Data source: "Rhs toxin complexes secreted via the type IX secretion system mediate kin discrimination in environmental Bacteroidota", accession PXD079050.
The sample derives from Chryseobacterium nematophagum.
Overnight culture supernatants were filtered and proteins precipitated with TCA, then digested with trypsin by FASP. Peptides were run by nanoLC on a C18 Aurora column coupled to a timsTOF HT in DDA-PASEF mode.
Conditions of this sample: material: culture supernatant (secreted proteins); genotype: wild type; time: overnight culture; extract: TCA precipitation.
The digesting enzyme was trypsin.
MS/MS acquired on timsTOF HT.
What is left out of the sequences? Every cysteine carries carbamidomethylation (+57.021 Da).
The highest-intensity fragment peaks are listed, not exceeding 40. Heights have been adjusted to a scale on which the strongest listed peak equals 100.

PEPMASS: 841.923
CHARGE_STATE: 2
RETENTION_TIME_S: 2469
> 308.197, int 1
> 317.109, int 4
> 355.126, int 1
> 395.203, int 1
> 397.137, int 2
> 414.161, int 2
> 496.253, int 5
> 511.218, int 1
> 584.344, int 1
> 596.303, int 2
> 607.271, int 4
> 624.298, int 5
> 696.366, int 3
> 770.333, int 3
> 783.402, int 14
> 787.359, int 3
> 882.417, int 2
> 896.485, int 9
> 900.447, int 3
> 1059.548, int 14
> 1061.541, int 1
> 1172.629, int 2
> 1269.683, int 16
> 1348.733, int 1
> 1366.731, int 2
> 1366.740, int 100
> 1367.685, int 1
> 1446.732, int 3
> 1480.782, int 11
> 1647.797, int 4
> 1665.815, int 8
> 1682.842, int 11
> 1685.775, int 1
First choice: SDNPPLYISTVTYGR, 50%; SDNPPIYISTVTYGR, 50%
These differ only by I and L, which have the same mass.
Precursor neutral mass: 1681.831 Da
Matched peaks under the best match: [(1366.740, "y12"), (1269.683, "y11"), (783.402, "y7"), (1059.548, "y9"), (1480.782, "y13"), (1682.842, "p"), (896.485, "y8"), (624.298, "b6"), (496.253, "y4"), (607.271, "b6-NH3"), (317.109, "b3"), (696.366, "y6"), (770.333, "b7-NH3"), (900.447, "b8"), (787.359, "b7"), (414.161, "b4"), (397.137, "b4-NH3"), (596.303, "a6"), (1172.629, "y10"), (395.203, "y3"), (1348.733, "y12-H2O"), (584.344, "int(PPLYI)"), (308.197, "int(PPL)"), (511.218, "b5")]